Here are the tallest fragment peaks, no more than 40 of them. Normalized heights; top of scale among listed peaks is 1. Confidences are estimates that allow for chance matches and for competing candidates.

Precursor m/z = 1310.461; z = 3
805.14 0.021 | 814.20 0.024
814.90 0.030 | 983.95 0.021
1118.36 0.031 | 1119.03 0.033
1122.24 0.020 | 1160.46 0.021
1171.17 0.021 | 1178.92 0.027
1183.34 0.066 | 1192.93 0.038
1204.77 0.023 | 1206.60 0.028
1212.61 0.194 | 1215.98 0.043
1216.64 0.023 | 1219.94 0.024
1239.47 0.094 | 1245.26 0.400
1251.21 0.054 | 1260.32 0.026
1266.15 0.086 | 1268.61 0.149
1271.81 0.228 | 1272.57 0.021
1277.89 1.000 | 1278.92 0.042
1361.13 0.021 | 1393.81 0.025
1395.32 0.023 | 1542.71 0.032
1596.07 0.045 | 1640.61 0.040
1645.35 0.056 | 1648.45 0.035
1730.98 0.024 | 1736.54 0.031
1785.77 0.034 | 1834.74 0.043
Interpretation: ADS(ph)DGDLS(ph)ENDDGAGDLRS(ph)GDEEFRGEDDLC(cam)DSR (80%) or something unlisted (20%)
Interpreted peaks:
983.95,y16^2
1118.36,y18^2
1192.93,y31^3
1204.77,y20^2
1216.64,b22^2
1268.61,y22^2
1271.81,b23-18^2
1277.89,precursor-98^3
1596.07,y28-98^2
1640.61,b29^2
1645.35,y28^2
1648.45,b30-98^2
1785.77,b32-98^2
1834.74,b32^2

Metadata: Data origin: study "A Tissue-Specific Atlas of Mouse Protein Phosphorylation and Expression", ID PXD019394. Organism(s): Mus musculus. Sample details: run type: fraction series; material: testis; extract: phosphopeptides, SCX-IMAC enrichment; fraction: 5. Enzyme: trypsin. Spectra were recorded on LTQ Orbitrap using CID fragmentation. The fragment scans are low resolution (about ±0.5 m/z).